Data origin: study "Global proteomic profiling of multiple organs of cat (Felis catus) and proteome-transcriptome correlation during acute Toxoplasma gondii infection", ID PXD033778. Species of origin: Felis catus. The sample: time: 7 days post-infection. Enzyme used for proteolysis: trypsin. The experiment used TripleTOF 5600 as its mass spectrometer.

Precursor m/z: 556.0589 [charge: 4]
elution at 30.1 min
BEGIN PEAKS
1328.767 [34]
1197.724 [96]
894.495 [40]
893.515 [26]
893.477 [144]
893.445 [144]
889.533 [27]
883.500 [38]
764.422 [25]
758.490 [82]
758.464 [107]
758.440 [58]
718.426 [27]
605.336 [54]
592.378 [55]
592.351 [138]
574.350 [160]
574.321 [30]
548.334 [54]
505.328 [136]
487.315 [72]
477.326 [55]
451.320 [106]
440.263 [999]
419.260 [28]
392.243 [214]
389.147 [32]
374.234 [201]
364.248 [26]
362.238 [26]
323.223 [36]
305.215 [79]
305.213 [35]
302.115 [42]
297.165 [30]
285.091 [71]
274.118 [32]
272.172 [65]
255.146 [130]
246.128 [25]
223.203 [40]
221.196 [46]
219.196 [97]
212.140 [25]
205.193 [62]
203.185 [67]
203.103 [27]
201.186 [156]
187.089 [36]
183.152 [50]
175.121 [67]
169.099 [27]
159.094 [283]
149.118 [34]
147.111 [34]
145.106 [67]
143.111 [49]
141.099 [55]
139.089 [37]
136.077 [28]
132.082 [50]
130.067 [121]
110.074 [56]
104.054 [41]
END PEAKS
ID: (itraq8)-SLSWDMPLK(itraq8)DPAPR
Estimated confidence: 0.99
Theoretical neutral mass: 2220.2186 Da; Bond coverage: 8 of 13; Protein match: G-protein coupled receptors family 2 profile 1 domain-containing protein (GRN, A0ABI7ZKN1); Observed mass: 2220.206 Da
Assigned peaks:
mz,ion
104.05,imm(M)
159.09,imm(W)
175.12,y1
255.15,y2-17
272.17,y2
274.12,internal SW
302.12,internal WD
305.21,tag ion
364.25,a1
389.15,internal SWD
392.24,b1
440.26,y4
477.33,a2
487.32,b2-18
505.33,b2
548.33,internal K(itraq8)D
574.35,b3-18
592.35,b3
893.48,b5
1197.72,y8
1328.77,y9